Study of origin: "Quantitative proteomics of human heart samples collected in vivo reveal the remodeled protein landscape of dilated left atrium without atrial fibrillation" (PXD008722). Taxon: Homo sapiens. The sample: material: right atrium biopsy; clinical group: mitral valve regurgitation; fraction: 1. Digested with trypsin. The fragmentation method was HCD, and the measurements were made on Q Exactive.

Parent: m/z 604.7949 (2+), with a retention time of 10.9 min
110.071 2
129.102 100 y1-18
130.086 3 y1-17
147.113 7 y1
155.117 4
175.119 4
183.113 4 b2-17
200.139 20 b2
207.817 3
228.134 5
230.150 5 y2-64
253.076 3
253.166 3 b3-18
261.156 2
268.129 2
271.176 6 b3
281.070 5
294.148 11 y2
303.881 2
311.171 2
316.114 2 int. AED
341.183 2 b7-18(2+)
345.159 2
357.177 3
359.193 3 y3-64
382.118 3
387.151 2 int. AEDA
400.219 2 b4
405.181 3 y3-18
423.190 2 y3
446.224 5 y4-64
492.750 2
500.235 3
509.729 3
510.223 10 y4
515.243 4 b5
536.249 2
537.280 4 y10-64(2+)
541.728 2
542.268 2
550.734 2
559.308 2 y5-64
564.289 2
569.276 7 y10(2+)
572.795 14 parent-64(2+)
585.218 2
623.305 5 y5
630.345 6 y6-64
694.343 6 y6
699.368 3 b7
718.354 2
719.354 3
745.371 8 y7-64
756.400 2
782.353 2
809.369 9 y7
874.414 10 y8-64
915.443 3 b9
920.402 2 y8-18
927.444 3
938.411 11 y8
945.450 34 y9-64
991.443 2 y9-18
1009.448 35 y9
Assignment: AKAEDALSEM(ox)K 99%
Chemical formula: C49H85N13O20S; Calculated monoisotopic mass: 1207.5755 Da; Protein: Ankycorbin (RAI14, Q9P0K7); Location: 693-703; Observed mass: 1207.575 Da; Order not fixed by the main ion series: none